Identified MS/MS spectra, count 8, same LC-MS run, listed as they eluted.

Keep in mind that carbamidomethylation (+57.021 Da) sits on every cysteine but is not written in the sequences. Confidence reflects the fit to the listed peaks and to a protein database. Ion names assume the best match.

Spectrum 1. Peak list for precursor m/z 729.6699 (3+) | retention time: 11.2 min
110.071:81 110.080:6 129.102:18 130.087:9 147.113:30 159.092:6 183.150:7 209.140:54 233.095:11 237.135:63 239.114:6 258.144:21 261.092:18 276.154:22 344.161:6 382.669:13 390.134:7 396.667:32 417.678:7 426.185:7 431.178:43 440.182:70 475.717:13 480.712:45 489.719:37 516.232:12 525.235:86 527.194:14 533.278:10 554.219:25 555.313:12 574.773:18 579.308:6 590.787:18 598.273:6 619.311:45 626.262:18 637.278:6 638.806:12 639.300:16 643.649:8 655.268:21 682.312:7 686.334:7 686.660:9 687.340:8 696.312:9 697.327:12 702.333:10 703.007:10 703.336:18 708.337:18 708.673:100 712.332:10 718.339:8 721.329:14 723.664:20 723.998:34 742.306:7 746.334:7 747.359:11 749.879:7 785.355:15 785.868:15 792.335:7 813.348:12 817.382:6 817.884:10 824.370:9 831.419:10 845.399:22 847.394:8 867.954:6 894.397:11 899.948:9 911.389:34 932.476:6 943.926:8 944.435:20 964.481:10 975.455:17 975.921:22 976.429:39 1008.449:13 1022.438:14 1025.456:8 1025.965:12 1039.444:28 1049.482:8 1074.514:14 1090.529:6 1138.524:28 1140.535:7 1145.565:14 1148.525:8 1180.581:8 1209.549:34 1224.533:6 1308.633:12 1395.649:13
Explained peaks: 147.11 -> y1; 276.15 -> y2; 696.31 -> y5; 824.37 -> y6; 911.39 -> y7; 1039.44 -> y8; 1138.52 -> y9; 1209.55 -> y10; 1308.63 -> y11; 1395.65 -> y12; 817.38 -> y14^2+; 975.92 -> y17^2+; 1025.46 -> y18^2+; 237.14 -> b2; 554.22 -> b5; 655.27 -> b6; 792.34 -> b7; 396.67 -> b7^2+; 440.18 -> b8^2+; 489.72 -> b9^2+; 1049.48 -> b10; 525.24 -> b10^2+; 1148.53 -> b11; 574.77 -> b11^2+; 638.81 -> b12^2+; 682.31 -> b13^2+; 746.33 -> b14^2+; 129.10 -> y1-18; 130.09 -> y1-17; 258.14 -> y2-18; 847.39 -> y7-64; 975.46 -> y8-64; 1022.44 -> y8-17; 1074.51 -> y9-64; 943.93 -> y17-64^2+; 431.18 -> b8-18^2+; 480.71 -> b9-18^2+; 516.23 -> b10-18^2+; 209.14 -> a2; 723.66 -> prec-18^3+; 724.00 -> prec-17^3+; 239.11 -> internal TH; 110.07 -> imm(H); 159.09 -> imm(W); 817.88 -> y14^2+ M+1; 976.43 -> y17^2+ M+1; 1025.97 -> y18^2+ M+1
Rank 1: HVSDDTHSVAVQSQM(+15.99)SWEK
Confidence: fairly confident, 90%
Also possible: none

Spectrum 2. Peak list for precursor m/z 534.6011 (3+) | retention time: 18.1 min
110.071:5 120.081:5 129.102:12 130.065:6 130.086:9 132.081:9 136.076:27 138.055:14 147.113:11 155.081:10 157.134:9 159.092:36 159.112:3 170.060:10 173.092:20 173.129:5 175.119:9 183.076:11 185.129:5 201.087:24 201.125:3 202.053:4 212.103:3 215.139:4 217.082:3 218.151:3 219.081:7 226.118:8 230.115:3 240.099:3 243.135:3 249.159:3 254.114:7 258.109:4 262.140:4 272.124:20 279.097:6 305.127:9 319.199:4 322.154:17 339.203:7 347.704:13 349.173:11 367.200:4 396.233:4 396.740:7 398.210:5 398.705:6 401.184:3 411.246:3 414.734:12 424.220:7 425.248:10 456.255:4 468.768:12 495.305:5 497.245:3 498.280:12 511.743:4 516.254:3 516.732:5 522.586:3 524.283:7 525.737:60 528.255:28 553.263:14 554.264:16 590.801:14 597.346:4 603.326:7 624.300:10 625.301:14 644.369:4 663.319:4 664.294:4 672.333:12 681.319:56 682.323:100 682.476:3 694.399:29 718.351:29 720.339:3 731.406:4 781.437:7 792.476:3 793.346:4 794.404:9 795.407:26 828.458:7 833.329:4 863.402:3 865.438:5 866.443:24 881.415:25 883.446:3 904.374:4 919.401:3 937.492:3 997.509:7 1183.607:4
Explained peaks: 175.12 -> y1; 411.25 -> y3; 498.28 -> y4; 597.35 -> y5; 694.40 -> y6; 347.70 -> y6^2+; 781.44 -> y7; 997.51 -> y9; 1183.61 -> y11; 219.08 -> b2; 155.08 -> b2-64; 401.18 -> b4-18; 110.07 -> imm(H)
Rank 1: AM(+15.99)TVSVDTSPVSVHR
Confidence: fairly confident, 90%
Also possible: none
Probably co-isolated: EAALGAGFSDK/2 at m/z 533.26, with 147.11 -> y1; 201.09 -> b2; 262.14 -> y2; 272.12 -> b3; 349.17 -> y3; 553.26 -> y5; 624.30 -> y6; 681.32 -> y7; 794.40 -> y8; 865.44 -> y9

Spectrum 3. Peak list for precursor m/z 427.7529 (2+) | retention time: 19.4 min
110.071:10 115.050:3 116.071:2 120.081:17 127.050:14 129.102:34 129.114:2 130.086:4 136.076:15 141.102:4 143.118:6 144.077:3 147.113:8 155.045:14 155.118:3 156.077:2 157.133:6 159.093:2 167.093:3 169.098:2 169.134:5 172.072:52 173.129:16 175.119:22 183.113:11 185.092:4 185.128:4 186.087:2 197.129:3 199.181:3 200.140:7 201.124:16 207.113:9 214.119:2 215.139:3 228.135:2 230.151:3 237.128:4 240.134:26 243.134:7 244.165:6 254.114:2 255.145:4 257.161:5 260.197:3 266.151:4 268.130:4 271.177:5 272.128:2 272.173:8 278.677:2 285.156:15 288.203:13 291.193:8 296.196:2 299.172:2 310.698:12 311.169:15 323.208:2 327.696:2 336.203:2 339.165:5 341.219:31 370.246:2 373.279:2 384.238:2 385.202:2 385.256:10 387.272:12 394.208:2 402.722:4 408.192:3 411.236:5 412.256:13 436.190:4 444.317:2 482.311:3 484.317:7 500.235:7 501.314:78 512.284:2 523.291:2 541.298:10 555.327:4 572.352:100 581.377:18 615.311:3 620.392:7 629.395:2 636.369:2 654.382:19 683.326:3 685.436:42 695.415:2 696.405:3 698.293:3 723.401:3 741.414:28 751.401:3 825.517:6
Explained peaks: 147.11 -> y1; 244.17 -> y2; 341.22 -> y3; 412.26 -> y4; 541.30 -> y5; 654.38 -> y6; 327.70 -> y6^2+; 741.41 -> y7; 201.12 -> b2; 129.10 -> y1-18; 130.09 -> y1-17; 323.21 -> y3-18; 523.29 -> y5-18; 636.37 -> y6-18; 723.40 -> y7-18; 183.11 -> b2-18; 296.20 -> b3-18; 173.13 -> a2
Rank 1: LSLEAPPK
Confidence: confident, 99%
Also possible: none

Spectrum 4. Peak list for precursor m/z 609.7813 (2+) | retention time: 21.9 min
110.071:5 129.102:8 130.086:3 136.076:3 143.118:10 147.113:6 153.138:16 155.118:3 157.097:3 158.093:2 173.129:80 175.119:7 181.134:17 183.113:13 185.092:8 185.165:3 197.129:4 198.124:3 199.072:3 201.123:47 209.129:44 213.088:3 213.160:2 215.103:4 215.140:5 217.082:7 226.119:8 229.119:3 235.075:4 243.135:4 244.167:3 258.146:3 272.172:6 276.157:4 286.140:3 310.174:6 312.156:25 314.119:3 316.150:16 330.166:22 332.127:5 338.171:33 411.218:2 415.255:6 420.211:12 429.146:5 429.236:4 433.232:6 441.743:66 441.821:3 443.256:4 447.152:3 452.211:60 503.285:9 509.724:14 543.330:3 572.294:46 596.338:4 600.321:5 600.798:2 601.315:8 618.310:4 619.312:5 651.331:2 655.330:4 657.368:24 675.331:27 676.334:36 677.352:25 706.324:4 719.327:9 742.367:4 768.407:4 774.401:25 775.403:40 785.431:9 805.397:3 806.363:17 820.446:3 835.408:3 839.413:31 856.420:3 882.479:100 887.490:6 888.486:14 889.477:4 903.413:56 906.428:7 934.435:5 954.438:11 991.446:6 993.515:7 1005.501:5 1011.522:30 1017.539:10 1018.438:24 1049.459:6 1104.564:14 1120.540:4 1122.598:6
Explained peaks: 175.12 -> y1; 572.29 -> y4; 719.33 -> y5; 806.36 -> y6; 903.41 -> y7; 452.21 -> y7^2+; 1018.44 -> y8; 509.72 -> y8^2+; 201.12 -> b2; 316.15 -> b3; 158.09 -> y1-17; 655.33 -> y5-64; 742.37 -> y6-64; 839.41 -> y7-64; 420.21 -> y7-64^2+; 954.44 -> y8-64; 183.11 -> b2-18; 173.13 -> a2; 314.12 -> internal PSM(+15.99)-18; 332.13 -> internal PSM(+15.99); 447.15 -> internal DPSM(+15.99)
Rank 1: SLDPSM(+15.99)PNWR
Confidence: confident, 99%
Also possible: none

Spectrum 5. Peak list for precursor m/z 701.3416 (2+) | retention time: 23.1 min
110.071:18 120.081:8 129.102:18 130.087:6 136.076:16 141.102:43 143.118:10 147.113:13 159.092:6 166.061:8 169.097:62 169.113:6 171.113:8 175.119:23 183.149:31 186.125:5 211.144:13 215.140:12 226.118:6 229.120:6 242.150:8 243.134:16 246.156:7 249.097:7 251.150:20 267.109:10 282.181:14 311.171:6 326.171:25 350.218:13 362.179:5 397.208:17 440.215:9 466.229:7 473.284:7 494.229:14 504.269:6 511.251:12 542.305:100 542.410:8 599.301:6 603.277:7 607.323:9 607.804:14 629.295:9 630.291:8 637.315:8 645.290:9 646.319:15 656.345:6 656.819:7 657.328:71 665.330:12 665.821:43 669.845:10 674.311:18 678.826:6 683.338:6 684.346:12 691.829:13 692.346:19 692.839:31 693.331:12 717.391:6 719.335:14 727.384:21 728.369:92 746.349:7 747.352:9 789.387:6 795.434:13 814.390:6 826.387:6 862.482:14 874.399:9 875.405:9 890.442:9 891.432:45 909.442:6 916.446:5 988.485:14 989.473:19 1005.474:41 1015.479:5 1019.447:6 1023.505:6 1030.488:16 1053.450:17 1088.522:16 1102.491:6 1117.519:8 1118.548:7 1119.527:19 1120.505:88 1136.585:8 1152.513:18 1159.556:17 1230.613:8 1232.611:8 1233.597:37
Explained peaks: 175.12 -> y1; 246.16 -> y2; 473.28 -> y4; 229.12 -> b2; 326.17 -> b3; 440.22 -> b4; 692.35 -> prec-18^2+
Rank 1: LDPNMDKDNLAR
Confidence: fairly confident, 90%
Also possible: none

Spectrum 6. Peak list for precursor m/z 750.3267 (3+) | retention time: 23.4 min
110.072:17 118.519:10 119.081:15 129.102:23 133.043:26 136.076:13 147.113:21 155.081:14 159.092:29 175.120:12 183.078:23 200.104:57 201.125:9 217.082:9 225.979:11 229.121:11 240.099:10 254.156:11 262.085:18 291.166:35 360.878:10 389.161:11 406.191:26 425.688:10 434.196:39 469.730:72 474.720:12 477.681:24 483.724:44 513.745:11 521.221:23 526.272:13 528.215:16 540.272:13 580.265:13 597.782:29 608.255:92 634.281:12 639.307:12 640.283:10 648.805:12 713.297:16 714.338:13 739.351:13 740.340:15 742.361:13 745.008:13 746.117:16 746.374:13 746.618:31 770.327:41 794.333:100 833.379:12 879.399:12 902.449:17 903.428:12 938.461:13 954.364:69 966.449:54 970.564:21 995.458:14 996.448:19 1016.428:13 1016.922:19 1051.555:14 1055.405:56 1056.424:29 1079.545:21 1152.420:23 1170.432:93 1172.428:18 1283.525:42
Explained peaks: 147.11 -> y1; 291.17 -> y3; 406.19 -> y4; 521.22 -> y5; 608.26 -> y6; 794.33 -> y7; 954.36 -> y8; 477.68 -> y8^2+; 1055.41 -> y9; 528.22 -> y9^2+; 1170.43 -> y10; 1283.53 -> y11; 200.10 -> b2; 713.30 -> b6; 770.33 -> b7; 434.20 -> b8^2+; 966.45 -> b9; 483.72 -> b9^2+; 1079.55 -> b10; 540.27 -> b10^2+; 597.78 -> b11^2+; 129.10 -> y1-18; 389.16 -> y4-17; 1152.42 -> y10-18; 1016.43 -> y18-18^2+; 1016.92 -> y18-17^2+; 183.08 -> b2-17; 902.45 -> b9-64; 474.72 -> b9-18^2+; 639.31 -> b12-18^2+; 155.08 -> internal GP; 201.13 -> internal LD-28; 217.08 -> internal DT; 229.12 -> internal LD; 262.09 -> internal TC; 110.07 -> imm(H); 133.04 -> imm(C(cam)); 159.09 -> imm(W)
Rank 1: AQQM(+15.99)HTGPVLDTCWSDDGSK
Confidence: confident, 99%
Also possible: none

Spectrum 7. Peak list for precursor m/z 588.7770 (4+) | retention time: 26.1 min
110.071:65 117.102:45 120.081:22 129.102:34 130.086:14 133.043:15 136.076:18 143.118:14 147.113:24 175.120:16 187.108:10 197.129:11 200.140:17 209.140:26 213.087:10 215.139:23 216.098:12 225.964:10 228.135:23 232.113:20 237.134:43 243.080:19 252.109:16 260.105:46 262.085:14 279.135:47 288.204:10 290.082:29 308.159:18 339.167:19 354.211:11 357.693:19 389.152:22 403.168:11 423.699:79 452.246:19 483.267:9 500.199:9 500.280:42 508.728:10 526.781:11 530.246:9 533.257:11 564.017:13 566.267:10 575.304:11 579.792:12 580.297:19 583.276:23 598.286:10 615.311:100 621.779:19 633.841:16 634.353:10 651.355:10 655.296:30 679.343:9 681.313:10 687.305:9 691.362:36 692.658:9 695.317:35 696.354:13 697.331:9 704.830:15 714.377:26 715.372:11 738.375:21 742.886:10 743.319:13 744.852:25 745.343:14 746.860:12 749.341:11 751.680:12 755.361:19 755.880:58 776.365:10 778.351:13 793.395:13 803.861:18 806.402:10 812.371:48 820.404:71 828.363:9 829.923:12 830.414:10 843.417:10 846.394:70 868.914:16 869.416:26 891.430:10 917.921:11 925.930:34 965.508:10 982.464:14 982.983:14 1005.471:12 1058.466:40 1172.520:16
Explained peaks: 147.11 -> y1; 452.25 -> y4; 749.34 -> y6; 846.39 -> y7; 423.70 -> y7^2+; 1058.47 -> y9; 1172.52 -> y10; 655.30 -> y11^2+; 704.83 -> y12^2+; 755.36 -> y13^2+; 812.37 -> y14^2+; 868.91 -> y15^2+; 925.93 -> y16^2+; 982.46 -> y17^2+; 751.68 -> y19^3+; 260.11 -> b2; 389.15 -> b3; 843.42 -> b7; 696.35 -> b12^2+; 129.10 -> y1-18; 130.09 -> y1-17; 803.86 -> y14-17^2+; 744.85 -> b13-18^2+; 745.34 -> b13-17^2+; 232.11 -> a2; 403.17 -> internal CEL; 110.07 -> imm(H); 120.08 -> imm(F); 133.04 -> imm(C(cam)); 869.42 -> y15^2+ M+1
Rank 1: VCELNINTVHNPDPCHGTFK
Confidence: confident, 99%
Also possible: none

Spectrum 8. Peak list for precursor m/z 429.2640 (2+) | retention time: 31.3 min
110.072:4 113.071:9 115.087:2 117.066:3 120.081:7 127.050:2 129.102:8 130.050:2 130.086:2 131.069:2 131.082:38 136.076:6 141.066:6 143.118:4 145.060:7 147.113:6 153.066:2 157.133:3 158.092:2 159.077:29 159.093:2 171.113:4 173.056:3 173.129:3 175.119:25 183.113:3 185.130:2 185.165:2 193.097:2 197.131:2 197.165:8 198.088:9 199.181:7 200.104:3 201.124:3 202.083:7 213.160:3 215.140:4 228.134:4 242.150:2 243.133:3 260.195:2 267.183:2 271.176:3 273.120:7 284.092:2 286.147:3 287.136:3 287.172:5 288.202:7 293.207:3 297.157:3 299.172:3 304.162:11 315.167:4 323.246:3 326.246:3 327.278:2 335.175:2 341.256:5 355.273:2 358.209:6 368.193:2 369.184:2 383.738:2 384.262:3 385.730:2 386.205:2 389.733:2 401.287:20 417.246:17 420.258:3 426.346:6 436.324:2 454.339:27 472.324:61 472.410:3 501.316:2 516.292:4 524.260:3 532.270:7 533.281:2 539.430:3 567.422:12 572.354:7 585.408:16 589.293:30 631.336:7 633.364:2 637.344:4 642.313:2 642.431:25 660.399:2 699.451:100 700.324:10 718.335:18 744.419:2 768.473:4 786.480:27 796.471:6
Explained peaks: 175.12 -> y1; 288.20 -> y2; 401.29 -> y3; 472.32 -> y4; 585.41 -> y5; 293.21 -> y5^2+; 642.43 -> y6; 699.45 -> y7; 786.48 -> y8; 159.08 -> b2; 273.12 -> b4; 386.21 -> b5; 158.09 -> y1-17; 271.18 -> y2-17; 384.26 -> y3-17; 768.47 -> y8-18; 141.07 -> b2-18; 198.09 -> b3-18; 368.19 -> b5-18; 131.08 -> a2; 358.21 -> a5; 420.26 -> prec-18^2+; 117.07 -> internal SG-28; 127.05 -> internal SG-18; 143.12 -> internal GL-28; 145.06 -> internal SG; 157.13 -> internal LA-28; 171.11 -> internal GL; 185.13 -> internal LA; 202.08 -> internal SGG; 228.13 -> internal GGL; 242.15 -> internal GLA; 299.17 -> internal GGLA; 315.17 -> internal SGGL
Rank 1: ASGGLALLR
Confidence: confident, 99%
Also possible: none

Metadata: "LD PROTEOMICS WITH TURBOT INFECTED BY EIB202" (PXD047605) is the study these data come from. Sample origin: Scophthalmus maximus. Conditions of this sample: material: liver lipid droplets; time: 48 hours post-injection; treatment: PBS injection (control). Peptides were produced with trypsin as the protease. MS instrument: Q Exactive HF | fragmentation: HCD.